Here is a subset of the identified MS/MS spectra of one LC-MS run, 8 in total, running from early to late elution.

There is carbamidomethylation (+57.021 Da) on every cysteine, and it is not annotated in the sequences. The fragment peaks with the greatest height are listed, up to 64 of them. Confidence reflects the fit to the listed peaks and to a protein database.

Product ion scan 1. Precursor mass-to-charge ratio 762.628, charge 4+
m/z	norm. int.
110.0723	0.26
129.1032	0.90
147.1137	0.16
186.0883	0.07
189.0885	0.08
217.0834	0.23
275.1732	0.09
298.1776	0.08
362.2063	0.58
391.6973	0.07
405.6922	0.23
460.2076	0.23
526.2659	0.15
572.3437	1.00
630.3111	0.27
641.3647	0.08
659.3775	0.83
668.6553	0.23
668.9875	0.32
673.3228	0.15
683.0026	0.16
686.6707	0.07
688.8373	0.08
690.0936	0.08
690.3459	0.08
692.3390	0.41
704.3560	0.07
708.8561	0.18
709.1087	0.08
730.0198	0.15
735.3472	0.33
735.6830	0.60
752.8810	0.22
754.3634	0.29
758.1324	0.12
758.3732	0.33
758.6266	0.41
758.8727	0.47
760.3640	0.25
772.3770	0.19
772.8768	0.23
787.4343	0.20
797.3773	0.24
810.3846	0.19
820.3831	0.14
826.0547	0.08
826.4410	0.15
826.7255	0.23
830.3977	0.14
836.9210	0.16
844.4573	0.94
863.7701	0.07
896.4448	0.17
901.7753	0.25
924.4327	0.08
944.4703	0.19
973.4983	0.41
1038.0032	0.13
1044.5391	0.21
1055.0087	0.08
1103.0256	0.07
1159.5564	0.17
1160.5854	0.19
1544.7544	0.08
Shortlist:
  TDKDAAAHLQTSHKPSAEDAEGQSPLSQK: 99%
Species: Homo sapiens; Residues whose order the peaks leave open: T1-D2, L9-Q10, T11-H13, P15-E18, P25-L26
Labelled peaks: 147.1137 y1 +K, 275.1732 y2 +Q, 362.2063 y3 +S, 572.3437 y5 +PL, 659.3775 y6 +S, 787.4343 y7 +Q, 844.4573 y8 +G, 973.4983 y9 +E, 1044.5391 y10 +A, 1159.5564 y11 +D, 772.3770 y15²⁺, 901.7753 y26³⁺, 944.4703 y27³⁺ +K, 217.0834 b2 +TD, 460.2076 b4 +KD, 673.3228 b7 +AAA, 810.3846 b8 +H, 405.6922 b8²⁺, 526.2659 b10²⁺ +LQ, 688.8373 b13²⁺ +TSH, 752.8810 b14²⁺ +K, 630.3111 b18³⁺, 668.6553 b19³⁺ +D, 1038.0032 b20²⁺ +A, 692.3390 b20³⁺, 735.3472 b21³⁺ +E, 754.3634 b22³⁺ +G, 826.0547 b24³⁺ +QS, 129.1032 y1-H2O, 641.3647 y6-H2O, 826.4410 y8-H2O, 896.4448 y17-NH3²⁺, 189.0885 a2, 758.1324 precursor-H2O⁴⁺, 758.3732 precursor-NH3⁴⁺, 186.0883 internal GQ, 298.1776 internal SPL, 110.0723 Imm-H, 668.9875 b19³⁺ iso1, 735.6830 b21³⁺ iso1, 758.6266 precursor-NH3⁴⁺ iso1, 758.8727 precursor-NH3⁴⁺ iso2, 772.8768 y15²⁺ iso1

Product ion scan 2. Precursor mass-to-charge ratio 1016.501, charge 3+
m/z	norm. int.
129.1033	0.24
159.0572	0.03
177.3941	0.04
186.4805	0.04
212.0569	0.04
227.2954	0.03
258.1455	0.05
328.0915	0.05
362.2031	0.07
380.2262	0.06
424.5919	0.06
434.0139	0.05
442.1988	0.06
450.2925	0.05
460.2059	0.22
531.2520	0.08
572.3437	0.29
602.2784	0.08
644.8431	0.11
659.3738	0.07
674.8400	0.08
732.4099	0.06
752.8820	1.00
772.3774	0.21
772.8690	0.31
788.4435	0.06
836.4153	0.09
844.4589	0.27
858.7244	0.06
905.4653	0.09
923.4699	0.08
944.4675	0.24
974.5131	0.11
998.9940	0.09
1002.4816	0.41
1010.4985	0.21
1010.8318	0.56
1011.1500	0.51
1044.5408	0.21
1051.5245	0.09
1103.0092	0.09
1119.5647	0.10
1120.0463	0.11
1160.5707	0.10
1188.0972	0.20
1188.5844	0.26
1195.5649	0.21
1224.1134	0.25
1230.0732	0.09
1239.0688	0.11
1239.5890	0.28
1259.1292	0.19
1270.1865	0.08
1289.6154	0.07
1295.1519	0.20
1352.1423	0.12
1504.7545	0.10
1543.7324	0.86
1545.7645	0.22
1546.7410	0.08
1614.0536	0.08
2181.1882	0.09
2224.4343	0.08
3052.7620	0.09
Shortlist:
  TDKDAAAHLQTSHKPSAEDAEGQSPLSQK: 99%
Species: Homo sapiens; Residues whose order the peaks leave open: T1-K3, T11-S12, P15-D19, A20-E21, G22-Q23, P25-L26, S27-K29
Labelled peaks: 362.2031 y3 +SQK, 572.3437 y5 +PL, 659.3738 y6 +S, 844.4589 y8 +GQ, 1044.5408 y10 +AE, 1543.7324 y15, 772.3774 y15²⁺, 836.4153 y16²⁺ +K, 998.9940 y19²⁺ +TSH, 1119.5647 y21²⁺ +LQ, 1188.0972 y22²⁺ +H, 1259.1292 y24²⁺ +AA, 1352.1423 y26²⁺ +DA, 460.2059 b4, 531.2520 b5 +A, 602.2784 b6 +A, 923.4699 b9 +AHL, 1051.5245 b10 +Q, 1239.5890 b12 +TS, 1504.7545 b14 +HK, 752.8820 b14²⁺, 1002.4816 b19²⁺, 129.1033 y1-H2O, 258.1455 y2-NH3, 442.1988 b4-H2O, 905.4653 b9-H2O, 1230.0732 b24-NH3²⁺, 1010.4985 precursor-H2O³⁺, 1010.8318 precursor-NH3³⁺

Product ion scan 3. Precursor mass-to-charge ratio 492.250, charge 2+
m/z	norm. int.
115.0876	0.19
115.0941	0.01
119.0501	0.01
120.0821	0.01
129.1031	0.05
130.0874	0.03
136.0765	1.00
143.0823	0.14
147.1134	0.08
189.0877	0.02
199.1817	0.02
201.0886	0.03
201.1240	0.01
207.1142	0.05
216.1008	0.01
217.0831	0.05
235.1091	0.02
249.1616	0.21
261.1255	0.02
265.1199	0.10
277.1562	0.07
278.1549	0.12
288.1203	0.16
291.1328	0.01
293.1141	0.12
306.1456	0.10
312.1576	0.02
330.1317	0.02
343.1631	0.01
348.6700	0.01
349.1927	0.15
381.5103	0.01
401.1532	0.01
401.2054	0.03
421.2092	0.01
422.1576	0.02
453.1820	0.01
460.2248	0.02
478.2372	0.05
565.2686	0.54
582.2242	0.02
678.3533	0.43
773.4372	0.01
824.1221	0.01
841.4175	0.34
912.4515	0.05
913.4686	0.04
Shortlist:
  AAYLSEAMK: 99%
Species: Homo sapiens; Residues whose order the peaks leave open: none
Labelled peaks: 147.1134 y1 +K, 278.1549 y2 +M, 349.1927 y3 +A, 478.2372 y4 +E, 565.2686 y5 +S, 678.3533 y6 +L, 841.4175 y7 +Y, 421.2092 y7²⁺, 912.4515 y8 +A, 143.0823 b2 +AA, 306.1456 b3 +Y, 129.1031 y1-H2O, 130.0874 y1-NH3, 261.1255 y2-NH3, 460.2248 y4-H2O, 115.0876 a2, 189.0877 internal SE-CO, 201.0886 internal EA, 201.1240 internal LS, 207.1142 internal AY-CO, 217.0831 internal SE, 235.1091 internal AY, 249.1616 internal YL-CO, 277.1562 internal YL, 288.1203 internal SEA, 401.2054 internal LSEA, 136.0765 Imm-Y

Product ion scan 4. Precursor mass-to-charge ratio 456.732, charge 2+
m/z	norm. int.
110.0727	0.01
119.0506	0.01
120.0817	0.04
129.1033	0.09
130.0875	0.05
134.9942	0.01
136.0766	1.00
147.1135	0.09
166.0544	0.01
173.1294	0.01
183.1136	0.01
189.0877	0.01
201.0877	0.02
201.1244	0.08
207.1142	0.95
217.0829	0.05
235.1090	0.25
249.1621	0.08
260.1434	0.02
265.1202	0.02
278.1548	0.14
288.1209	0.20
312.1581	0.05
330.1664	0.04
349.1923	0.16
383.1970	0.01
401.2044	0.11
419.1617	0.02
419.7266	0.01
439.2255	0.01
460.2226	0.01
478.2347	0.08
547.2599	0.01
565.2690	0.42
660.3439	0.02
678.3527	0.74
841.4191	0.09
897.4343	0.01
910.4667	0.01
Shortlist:
  AYLSEAMK: 99%
Species: Homo sapiens; Residues whose order the peaks leave open: none
Labelled peaks: 147.1135 y1 +K, 278.1548 y2 +M, 349.1923 y3 +A, 478.2347 y4 +E, 565.2690 y5 +S, 678.3527 y6 +L, 841.4191 y7 +Y, 235.1090 b2 +AY, 129.1033 y1-H2O, 130.0875 y1-NH3, 260.1434 y2-H2O, 460.2226 y4-H2O, 547.2599 y5-H2O, 660.3439 y6-H2O, 207.1142 a2, 173.1294 internal LS-CO, 183.1136 internal LS-H2O, 189.0877 internal SE-CO, 201.0877 internal EA, 201.1244 internal LS, 217.0829 internal SE, 288.1209 internal SEA, 312.1581 internal LSE-H2O, 330.1664 internal LSE, 401.2044 internal LSEA, 419.1617 internal SEAM, 136.0766 Imm-Y

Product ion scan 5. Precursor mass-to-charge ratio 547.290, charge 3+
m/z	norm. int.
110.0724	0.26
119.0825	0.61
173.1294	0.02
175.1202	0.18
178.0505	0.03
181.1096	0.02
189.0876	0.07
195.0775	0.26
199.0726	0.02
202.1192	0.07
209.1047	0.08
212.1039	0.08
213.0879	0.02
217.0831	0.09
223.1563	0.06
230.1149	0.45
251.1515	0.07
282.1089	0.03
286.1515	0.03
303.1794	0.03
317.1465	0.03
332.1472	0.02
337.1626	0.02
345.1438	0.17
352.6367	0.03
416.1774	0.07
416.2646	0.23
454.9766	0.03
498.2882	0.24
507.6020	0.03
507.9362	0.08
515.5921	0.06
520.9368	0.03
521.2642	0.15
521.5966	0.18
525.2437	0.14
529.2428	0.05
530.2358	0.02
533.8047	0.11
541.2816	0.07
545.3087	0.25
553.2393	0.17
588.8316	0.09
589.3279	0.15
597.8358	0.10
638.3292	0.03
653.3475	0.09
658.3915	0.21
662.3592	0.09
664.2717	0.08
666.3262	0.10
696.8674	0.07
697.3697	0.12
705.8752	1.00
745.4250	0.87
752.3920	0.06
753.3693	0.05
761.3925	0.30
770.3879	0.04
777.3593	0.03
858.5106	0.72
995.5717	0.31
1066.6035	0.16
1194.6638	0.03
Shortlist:
  TQSEQAHLSLELQR: 99%
Species: Homo sapiens; Residues whose order the peaks leave open: T1-Q2
Labelled peaks: 175.1202 y1 +R, 303.1794 y2 +Q, 416.2646 y3 +L, 545.3087 y4 +E, 658.3915 y5 +L, 745.4250 y6 +S, 858.5106 y7 +L, 995.5717 y8 +H, 498.2882 y8²⁺, 1066.6035 y9 +A, 533.8047 y9²⁺, 1194.6638 y10 +Q, 597.8358 y10²⁺, 662.3592 y11²⁺ +E, 705.8752 y12²⁺ +S, 230.1149 b2 +TQ, 317.1465 b3 +S, 286.1515 y2-NH3, 588.8316 y10-H2O²⁺, 589.3279 y10-NH3²⁺, 653.3475 y11-H2O²⁺, 696.8674 y12-H2O²⁺, 761.3925 y13-NH3²⁺, 212.1039 b2-H2O, 213.0879 b2-NH3, 202.1192 a2, 541.2816 precursor-H2O³⁺, 181.1096 internal AH-CO, 189.0876 internal SE-CO, 199.0726 internal SE-H2O, 209.1047 internal AH, 217.0831 internal SE, 223.1563 internal HL-CO, 251.1515 internal HL, 337.1626 internal QAH, 345.1438 internal QSE, 416.1774 internal SEQA, 110.0724 Imm-H

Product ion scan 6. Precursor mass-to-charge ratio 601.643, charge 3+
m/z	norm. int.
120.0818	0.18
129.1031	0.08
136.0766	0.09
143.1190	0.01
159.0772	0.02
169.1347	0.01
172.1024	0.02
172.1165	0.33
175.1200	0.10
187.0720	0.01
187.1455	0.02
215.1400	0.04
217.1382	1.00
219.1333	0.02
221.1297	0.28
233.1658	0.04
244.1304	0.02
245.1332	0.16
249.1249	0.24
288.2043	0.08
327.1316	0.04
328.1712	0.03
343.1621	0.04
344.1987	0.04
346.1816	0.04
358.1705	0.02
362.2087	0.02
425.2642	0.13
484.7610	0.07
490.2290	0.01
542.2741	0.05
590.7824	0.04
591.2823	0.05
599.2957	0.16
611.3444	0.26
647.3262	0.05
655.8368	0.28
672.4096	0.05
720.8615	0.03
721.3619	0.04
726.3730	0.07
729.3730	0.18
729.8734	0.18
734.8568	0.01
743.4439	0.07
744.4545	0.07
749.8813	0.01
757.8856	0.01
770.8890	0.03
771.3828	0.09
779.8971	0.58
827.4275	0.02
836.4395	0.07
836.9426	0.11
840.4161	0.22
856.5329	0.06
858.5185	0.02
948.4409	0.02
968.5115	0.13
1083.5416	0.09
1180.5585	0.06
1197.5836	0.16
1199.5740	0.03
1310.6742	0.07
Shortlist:
  MITFLNDKNDWHLR: 99%
Species: Homo sapiens; Residues whose order the peaks leave open: none
Labelled peaks: 175.1200 y1 +R, 288.2043 y2 +L, 425.2642 y3 +H, 611.3444 y4 +W, 726.3730 y5 +D, 840.4161 y6 +N, 968.5115 y7 +K, 484.7610 y7²⁺, 1083.5416 y8 +D, 542.2741 y8²⁺, 1197.5836 y9 +N, 599.2957 y9²⁺, 1310.6742 y10 +L, 655.8368 y10²⁺, 729.3730 y11²⁺ +F, 779.8971 y12²⁺ +T, 836.4395 y13²⁺ +I, 245.1332 b2 +MI, 346.1816 b3 +T, 1180.5585 y9-NH3, 590.7824 y9-NH3²⁺, 647.3262 y10-NH3²⁺, 720.8615 y11-NH3²⁺, 770.8890 y12-H2O²⁺, 771.3828 y12-NH3²⁺, 827.4275 y13-H2O²⁺, 328.1712 b3-H2O, 217.1382 a2, 187.1455 internal IT-CO, 215.1400 internal IT, 221.1297 internal TF-CO, 244.1304 internal DK, 249.1249 internal TF, 343.1621 internal LND, 344.1987 internal ITF-H2O, 362.2087 internal ITF, 490.2290 internal FLND, 120.0818 Imm-F, 591.2823 y9-NH3²⁺ iso1, 721.3619 y11-NH3²⁺ iso1, 729.8734 y11²⁺ iso1, 836.9426 y13²⁺ iso1

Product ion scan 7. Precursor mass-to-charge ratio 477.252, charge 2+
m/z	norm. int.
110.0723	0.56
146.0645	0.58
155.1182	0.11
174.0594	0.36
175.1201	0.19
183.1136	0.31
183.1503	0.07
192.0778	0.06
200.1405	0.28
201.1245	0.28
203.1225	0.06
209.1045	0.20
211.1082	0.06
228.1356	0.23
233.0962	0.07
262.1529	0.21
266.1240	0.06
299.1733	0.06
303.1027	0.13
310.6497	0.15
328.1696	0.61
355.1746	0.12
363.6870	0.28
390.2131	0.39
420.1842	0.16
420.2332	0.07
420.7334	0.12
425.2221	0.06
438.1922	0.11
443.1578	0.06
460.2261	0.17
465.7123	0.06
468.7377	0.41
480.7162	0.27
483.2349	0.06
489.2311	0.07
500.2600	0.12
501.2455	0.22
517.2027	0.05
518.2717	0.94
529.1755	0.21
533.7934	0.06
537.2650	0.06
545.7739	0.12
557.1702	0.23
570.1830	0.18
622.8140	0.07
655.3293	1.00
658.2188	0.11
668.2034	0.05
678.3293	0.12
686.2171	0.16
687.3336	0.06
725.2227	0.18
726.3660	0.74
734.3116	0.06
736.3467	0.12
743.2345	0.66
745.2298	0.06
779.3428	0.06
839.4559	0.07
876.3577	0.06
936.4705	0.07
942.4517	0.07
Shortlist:
  NLAHQQSR: 99%
Species: Homo sapiens; Residues whose order the peaks leave open: none
Labelled peaks: 175.1201 y1 +R, 262.1529 y2 +S, 390.2131 y3 +Q, 518.2717 y4 +Q, 655.3293 y5 +H, 328.1696 y5²⁺, 726.3660 y6 +A, 363.6870 y6²⁺, 839.4559 y7 +L, 420.2332 y7²⁺, 228.1356 b2 +NL, 299.1733 b3 +A, 500.2600 y4-H2O, 501.2455 y4-NH3, 355.1746 y6-NH3²⁺, 211.1082 b2-NH3, 200.1405 a2, 468.7377 precursor-NH3²⁺, 209.1045 internal AH, 266.1240 internal HQ, 110.0723 Imm-H

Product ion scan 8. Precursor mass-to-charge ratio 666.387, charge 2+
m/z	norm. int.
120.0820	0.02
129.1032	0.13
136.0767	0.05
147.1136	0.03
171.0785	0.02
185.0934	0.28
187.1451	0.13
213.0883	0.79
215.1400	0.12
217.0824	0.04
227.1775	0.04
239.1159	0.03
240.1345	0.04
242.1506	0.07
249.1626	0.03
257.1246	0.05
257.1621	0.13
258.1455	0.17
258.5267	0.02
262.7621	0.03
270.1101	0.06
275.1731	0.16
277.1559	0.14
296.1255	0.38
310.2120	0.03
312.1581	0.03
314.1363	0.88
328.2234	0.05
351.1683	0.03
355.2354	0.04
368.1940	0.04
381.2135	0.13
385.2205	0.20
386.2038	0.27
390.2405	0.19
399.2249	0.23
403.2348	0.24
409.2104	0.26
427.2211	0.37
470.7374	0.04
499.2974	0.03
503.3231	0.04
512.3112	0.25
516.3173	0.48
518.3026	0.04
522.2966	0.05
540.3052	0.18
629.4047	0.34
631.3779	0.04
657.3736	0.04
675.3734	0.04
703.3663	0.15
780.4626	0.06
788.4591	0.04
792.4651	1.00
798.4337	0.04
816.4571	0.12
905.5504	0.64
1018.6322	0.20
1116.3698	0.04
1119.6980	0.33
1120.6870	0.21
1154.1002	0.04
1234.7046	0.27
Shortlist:
  PDTLLYLLQQK: 99%
Species: Homo sapiens; Residues whose order the peaks leave open: none
Labelled peaks: 147.1136 y1 +K, 275.1731 y2 +Q, 403.2348 y3 +Q, 516.3173 y4 +L, 629.4047 y5 +L, 792.4651 y6 +Y, 905.5504 y7 +L, 1018.6322 y8 +L, 1234.7046 y10 +DT, 213.0883 b2 +PD, 314.1363 b3 +T, 427.2211 b4 +L, 540.3052 b5 +L, 703.3663 b6 +Y, 816.4571 b7 +L, 129.1032 y1-H2O, 257.1621 y2-H2O, 258.1455 y2-NH3, 385.2205 y3-H2O, 386.2038 y3-NH3, 296.1255 b3-H2O, 409.2104 b4-H2O, 522.2966 b5-H2O, 185.0934 a2, 399.2249 a4, 512.3112 a5, 675.3734 a6, 788.4591 a7, 187.1451 internal TL-CO, 215.1400 internal TL, 217.0824 internal DT, 227.1775 internal LL, 242.1506 internal LQ, 249.1626 internal LY-CO, 257.1246 internal QQ, 277.1559 internal LY, 310.2120 internal TLL-H2O, 328.2234 internal TLL, 355.2354 internal LLQ, 390.2405 internal LLY, 503.3231 internal LLYL, 518.3026 internal YLLQ, 136.0767 Imm-Y

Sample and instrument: The specimen is from Homo sapiens. Fragmented by HCD.